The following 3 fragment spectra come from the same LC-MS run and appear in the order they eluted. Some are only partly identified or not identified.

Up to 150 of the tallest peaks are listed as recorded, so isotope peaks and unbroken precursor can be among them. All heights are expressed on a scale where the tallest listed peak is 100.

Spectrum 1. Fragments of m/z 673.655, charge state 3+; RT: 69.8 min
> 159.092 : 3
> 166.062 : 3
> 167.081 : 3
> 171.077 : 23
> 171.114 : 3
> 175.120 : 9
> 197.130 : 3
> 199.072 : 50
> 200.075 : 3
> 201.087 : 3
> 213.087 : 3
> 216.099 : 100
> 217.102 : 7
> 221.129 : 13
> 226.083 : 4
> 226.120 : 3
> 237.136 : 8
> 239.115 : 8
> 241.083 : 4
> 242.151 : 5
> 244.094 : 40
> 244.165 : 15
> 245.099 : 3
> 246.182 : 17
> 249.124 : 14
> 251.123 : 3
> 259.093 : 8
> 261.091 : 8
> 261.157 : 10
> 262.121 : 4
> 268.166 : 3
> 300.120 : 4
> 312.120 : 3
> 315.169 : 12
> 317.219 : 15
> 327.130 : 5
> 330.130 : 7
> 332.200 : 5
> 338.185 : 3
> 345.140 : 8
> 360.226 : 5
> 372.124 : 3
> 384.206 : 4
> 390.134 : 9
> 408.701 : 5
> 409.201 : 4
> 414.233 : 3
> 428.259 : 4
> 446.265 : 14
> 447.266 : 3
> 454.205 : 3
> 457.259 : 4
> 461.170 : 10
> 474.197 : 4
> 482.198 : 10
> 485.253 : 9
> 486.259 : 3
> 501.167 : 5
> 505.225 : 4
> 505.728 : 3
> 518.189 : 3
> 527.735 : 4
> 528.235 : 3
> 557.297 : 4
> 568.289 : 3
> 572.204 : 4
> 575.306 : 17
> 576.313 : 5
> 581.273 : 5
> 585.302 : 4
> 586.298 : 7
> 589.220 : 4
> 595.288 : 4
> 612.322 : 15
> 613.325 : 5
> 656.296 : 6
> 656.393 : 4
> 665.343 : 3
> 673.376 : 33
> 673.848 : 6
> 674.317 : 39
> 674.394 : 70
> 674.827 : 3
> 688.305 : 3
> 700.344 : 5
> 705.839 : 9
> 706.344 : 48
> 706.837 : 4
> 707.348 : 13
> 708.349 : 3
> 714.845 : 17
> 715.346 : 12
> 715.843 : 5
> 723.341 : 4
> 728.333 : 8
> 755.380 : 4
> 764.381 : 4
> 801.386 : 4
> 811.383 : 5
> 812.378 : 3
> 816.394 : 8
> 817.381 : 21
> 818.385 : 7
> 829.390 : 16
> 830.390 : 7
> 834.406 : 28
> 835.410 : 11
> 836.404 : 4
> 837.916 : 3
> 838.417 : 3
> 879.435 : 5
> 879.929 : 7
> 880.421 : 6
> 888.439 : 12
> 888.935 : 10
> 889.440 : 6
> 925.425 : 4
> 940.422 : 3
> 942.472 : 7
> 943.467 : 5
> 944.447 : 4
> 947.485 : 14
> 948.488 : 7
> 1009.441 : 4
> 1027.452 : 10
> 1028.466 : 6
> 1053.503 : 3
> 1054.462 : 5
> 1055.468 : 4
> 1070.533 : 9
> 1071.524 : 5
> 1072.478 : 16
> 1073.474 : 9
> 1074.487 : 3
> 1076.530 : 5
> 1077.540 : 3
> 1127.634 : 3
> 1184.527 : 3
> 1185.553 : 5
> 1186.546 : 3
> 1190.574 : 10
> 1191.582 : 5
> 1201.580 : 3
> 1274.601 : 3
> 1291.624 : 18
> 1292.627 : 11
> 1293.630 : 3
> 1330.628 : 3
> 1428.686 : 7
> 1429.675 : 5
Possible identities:
* (cam)-GETFVHTNELQMEEAVK (confidence 60%)
* GE(cam)TFVHTNELQMEEAVK (confidence 15%)
These differ only in where the modification sits.
Peak identities, taking the likeliest candidate: AV internal (171.114), EA internal (201.087), a2 (216.099), a2 iso1 (217.102), TF-CO internal (221.129), b2-H2O (226.083), VH internal (237.136), HT internal (239.115), EE-H2O internal (241.083), LQ internal (242.151), b2 (244.094), b2 iso1 (245.099), y2 (246.182), TF internal (249.124), EE internal (259.093), ME internal (261.091), EEA-H2O internal (312.120), y3 (317.219), b3-H2O (327.130), EEA internal (330.130), VHT internal (338.185), b3 (345.140), MEE-H2O internal (372.124), FVH internal (384.206), MEE internal (390.134), y7-H2O^2+ (408.701), y7-H2O^2+ iso1 (409.201), y4 (446.265), y4 iso1 (447.266), MEEA internal (461.170), b4-H2O (474.197), HTNE internal (482.198), TFVH internal (485.253), TFVH internal iso1 (486.259), b9-H2O^2+ (527.735), b9-H2O^2+ iso1 (528.235), y5-H2O (557.297), y5 (575.306), y5 iso1 (576.313), a6 (700.344), y12-H2O^2+ (705.839), y6 (706.344), y6 iso1 (707.348), y6 iso2 (708.349), y12^2+ (714.845), y12^2+ iso1 (715.346), y12^2+ iso2 (715.843), b6 (728.333), y13-H2O^2+ (755.380), y13^2+ (764.381), a7 (801.386), b7-H2O (811.383), y7-H2O (816.394), y7-NH3 (817.381), y7-NH3 iso1 (818.385), b7 (829.390), b7 iso1 (830.390), y7 (834.406), y7 iso1 (835.410), y14^2+ (837.916), y14^2+ iso1 (838.417), y15-H2O^2+ (879.435), y15-NH3^2+ (879.929), y15^2+ (888.439), y15^2+ iso1 (888.935), y15^2+ iso2 (889.440), b8-H2O (925.425), y16-NH3^2+ (944.447), y8 (947.485), y8 iso1 (948.488), b9-H2O (1054.462), b9-H2O iso1 (1055.468), b9 (1072.478), b9 iso1 (1073.474), y9 (1076.530), y9 iso1 (1077.540), b10 (1185.553), b10 iso1 (1186.546), y10 (1190.574), y10 iso1 (1191.582), y11-NH3 (1274.601), y11 (1291.624), y11 iso1 (1292.627), y11 iso2 (1293.630), y12 (1428.686)

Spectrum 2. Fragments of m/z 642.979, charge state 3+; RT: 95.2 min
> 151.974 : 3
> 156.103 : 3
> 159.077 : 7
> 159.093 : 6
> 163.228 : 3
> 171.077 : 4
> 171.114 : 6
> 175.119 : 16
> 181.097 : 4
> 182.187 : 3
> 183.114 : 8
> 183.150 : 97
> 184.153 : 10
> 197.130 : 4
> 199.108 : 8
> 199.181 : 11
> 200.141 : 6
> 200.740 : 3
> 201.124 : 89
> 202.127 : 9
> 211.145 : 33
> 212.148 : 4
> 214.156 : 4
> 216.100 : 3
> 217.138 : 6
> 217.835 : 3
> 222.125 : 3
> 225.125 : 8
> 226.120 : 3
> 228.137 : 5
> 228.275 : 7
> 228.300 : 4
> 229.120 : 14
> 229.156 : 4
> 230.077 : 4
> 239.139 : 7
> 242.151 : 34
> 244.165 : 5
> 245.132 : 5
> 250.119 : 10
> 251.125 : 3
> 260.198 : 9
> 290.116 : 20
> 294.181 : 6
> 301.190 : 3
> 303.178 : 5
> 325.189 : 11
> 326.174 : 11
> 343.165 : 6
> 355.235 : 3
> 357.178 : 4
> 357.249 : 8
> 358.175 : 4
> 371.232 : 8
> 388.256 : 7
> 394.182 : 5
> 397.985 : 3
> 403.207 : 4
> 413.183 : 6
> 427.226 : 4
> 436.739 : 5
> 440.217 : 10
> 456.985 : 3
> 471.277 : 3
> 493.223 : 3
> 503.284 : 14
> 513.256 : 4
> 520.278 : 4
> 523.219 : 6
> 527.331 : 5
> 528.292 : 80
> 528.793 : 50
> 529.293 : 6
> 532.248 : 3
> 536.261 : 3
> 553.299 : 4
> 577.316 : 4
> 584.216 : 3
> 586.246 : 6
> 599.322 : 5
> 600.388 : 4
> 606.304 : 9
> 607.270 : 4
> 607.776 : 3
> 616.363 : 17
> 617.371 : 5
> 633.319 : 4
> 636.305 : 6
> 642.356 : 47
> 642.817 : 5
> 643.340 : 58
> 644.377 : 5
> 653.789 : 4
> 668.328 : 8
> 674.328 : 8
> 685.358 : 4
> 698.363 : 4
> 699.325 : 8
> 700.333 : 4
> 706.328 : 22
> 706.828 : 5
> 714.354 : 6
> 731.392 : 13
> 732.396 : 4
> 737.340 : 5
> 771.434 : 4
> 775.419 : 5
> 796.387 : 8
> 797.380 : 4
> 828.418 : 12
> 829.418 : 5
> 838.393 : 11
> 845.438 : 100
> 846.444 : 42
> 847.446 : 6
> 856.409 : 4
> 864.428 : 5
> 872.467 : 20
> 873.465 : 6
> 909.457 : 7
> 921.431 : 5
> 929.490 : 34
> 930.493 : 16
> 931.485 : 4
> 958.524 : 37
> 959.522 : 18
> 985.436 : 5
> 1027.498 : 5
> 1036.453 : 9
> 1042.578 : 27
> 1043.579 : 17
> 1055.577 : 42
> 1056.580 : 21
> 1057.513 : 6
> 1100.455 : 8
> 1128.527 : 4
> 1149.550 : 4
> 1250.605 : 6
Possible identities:
* TGMLLPTLDM(ox)TMMK(cam)DR (confidence 25%)
* TGMLLPTLDM(ox)TMM(cam)KDR (confidence 10%)
These differ only in where the modification sits.
Peak identities, taking the likeliest candidate: b2 (159.077), y1 (175.119), b3 (290.116), b4 (403.207), y7^2+ (493.223), y4 (606.304), y9^2+ (607.270), y9^2+ iso1 (607.776), y11-CH4SO^2+ (674.328), y11^2+ (706.328), y11^2+ iso1 (706.828), y5 (737.340), y6 (838.393), y7-CH4SO (921.431), y7 (985.436), y8-CH4SO (1036.453), y8 (1100.455)

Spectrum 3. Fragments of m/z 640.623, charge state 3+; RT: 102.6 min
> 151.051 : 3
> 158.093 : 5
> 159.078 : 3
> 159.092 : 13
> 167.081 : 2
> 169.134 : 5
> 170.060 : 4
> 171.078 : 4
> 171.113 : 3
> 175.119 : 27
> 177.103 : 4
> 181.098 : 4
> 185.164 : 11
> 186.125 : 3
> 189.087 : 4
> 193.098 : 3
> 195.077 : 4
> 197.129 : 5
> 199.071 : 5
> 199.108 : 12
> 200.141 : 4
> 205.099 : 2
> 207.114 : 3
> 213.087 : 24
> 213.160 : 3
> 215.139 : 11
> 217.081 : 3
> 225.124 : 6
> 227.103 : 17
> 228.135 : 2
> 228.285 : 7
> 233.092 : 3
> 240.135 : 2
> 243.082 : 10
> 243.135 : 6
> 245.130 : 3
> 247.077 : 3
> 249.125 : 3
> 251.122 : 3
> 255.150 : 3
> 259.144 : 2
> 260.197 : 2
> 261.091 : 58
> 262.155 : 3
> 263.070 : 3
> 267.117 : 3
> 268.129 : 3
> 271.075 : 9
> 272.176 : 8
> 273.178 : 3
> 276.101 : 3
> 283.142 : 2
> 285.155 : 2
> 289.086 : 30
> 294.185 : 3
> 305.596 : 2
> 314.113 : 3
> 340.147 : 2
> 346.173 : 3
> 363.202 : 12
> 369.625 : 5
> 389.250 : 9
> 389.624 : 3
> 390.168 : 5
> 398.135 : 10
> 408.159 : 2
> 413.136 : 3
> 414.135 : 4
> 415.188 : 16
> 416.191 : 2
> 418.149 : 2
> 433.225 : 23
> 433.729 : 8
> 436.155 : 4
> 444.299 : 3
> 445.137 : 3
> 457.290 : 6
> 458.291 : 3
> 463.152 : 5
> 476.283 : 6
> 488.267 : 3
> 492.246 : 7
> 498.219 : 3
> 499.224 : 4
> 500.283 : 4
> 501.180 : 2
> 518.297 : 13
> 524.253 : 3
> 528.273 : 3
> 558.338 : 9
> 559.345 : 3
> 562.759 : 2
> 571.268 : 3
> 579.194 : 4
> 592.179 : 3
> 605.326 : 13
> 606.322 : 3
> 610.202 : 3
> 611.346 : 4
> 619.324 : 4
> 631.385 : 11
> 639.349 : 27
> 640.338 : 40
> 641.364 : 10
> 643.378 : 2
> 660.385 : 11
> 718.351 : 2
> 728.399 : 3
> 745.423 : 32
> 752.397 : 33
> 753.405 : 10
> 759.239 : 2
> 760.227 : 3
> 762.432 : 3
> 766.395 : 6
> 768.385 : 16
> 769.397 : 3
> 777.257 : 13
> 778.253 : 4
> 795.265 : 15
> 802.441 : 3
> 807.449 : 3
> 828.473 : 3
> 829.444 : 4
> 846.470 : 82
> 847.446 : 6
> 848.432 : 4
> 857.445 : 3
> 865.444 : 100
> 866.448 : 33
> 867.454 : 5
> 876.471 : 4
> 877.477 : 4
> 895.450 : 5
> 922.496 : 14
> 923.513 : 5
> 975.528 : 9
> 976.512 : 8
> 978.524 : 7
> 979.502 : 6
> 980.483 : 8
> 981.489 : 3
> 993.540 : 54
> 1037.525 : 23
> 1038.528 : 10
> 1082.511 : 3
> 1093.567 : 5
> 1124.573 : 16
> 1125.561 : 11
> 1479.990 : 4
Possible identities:
* (ac)-SSMDM(ox)QGFIPEYLSTR (confidence 85%)
Peak identities: y1-NH3 (158.093), y1 (175.119), a2 (189.087), b2-H2O (199.071), b2 (217.081), y2-NH3 (259.144), y3-NH3 (346.173), y3 (363.202), PEY internal (390.168), y7^2+ (433.225), y7^2+ iso1 (433.729), b4-H2O (445.137), b4 (463.152), y4 (476.283), b5-H2O (592.179), y6 (768.385), b7-H2O (777.257), b7 (795.265), y7 (865.444), y7 iso1 (866.448), y7 iso2 (867.454), y8 (978.524)

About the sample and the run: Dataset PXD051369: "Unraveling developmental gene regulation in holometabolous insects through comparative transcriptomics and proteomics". The sample under study is from Bombyx mori. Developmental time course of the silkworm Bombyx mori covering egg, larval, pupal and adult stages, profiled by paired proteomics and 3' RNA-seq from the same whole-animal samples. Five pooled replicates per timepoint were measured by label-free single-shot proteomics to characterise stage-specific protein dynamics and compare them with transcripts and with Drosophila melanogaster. Digested with trypsin. Spectra were recorded on Orbitrap Exploris 480 using HCD fragmentation.